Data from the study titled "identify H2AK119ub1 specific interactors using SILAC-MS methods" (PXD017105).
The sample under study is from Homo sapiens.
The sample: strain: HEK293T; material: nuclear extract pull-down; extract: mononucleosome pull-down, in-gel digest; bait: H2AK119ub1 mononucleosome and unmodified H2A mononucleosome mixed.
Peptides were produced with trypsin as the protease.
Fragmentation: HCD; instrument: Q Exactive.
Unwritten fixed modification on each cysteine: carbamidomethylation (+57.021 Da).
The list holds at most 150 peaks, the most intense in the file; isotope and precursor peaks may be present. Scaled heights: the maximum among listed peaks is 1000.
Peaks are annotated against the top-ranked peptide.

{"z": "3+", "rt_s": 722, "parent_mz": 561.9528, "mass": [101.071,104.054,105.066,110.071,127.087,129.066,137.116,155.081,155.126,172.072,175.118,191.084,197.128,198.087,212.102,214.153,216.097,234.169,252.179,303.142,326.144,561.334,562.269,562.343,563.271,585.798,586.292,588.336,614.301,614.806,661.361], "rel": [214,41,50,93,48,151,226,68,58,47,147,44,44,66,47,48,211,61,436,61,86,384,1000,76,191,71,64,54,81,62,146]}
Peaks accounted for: 101.071 -> a2, 110.071 -> immonium H, 127.087 -> internal GP-CO, 129.066 -> b2, 137.116 -> y1-H2O, 155.081 -> internal GP, 155.126 -> y1, 198.087 -> b3-H2O, 212.102 -> internal GPG, 216.097 -> b3, 234.169 -> y2-H2O, 252.179 -> y2, 326.144 -> b4-H2O, 585.798 -> y10++, 588.336 -> y5, 614.301 -> y11++, 614.806 -> y11++ iso1
Possible identities:
- AGSQLGPGYQHHAQPK[Label:13C(6)15N(2)], fairly high
Elemental formula: C67[13C]6H110N22[15N]2O22
Calculated mass: 1682.8369 Da
Precursor mass error: -0.2 ppm
Matched intensity: 46%
Bonds covered: 7 of 15
Species: Homo sapiens
Precursor neutral mass: 1682.837 Da